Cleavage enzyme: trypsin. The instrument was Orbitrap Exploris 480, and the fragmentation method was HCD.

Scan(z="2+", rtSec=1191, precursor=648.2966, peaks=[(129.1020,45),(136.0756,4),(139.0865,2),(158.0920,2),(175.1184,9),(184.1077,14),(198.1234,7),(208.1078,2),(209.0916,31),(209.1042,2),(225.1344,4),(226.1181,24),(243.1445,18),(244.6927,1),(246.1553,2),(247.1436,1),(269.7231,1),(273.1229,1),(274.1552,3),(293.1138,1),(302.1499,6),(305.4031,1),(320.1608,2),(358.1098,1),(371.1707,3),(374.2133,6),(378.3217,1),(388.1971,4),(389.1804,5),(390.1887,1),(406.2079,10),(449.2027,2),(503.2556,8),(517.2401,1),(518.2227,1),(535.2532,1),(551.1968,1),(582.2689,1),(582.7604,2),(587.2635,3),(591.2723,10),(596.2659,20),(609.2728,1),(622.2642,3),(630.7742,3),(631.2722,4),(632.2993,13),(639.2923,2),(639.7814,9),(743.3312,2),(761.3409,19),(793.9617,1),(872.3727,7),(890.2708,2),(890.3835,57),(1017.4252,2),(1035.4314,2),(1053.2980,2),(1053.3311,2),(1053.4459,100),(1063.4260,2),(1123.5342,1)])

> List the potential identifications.
NKYEEEEQAR - almost certain, 99%

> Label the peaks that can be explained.
y_1: 175.1184
y_2: 246.1553
y_3: 374.2133
y_4: 503.2556
y_5: 632.2993
y_6: 761.3409
y_7: 890.3835
y_8: 1053.4459
y_9 2+: 591.2723
b_2: 243.1445
b_3: 406.2079
b_4: 535.2532
y_1-NH3: 158.0920
y_6-H2O: 743.3312
y_7-H2O: 872.3727
y_8-H2O: 1035.4314
y_9-H2O 2+: 582.2689
y_9-NH3 2+: 582.7604
b_2-H2O: 225.1344
b_2-NH3: 226.1181
b_3-H2O: 388.1971
b_3-NH3: 389.1804
b_4-H2O: 517.2401
b_4-NH3: 518.2227
precursor-H2O 2+: 639.2923
precursor-NH3 2+: 639.7814
internal YE: 293.1138
internal YEEE: 551.1968
Imm-Y: 136.0756

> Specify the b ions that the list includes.
b2, b3 and b4.

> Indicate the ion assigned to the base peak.
The signal at m/z 1053.4459 is annotated y_8: the last 8 residues (YEEEEQAR), charge 1+.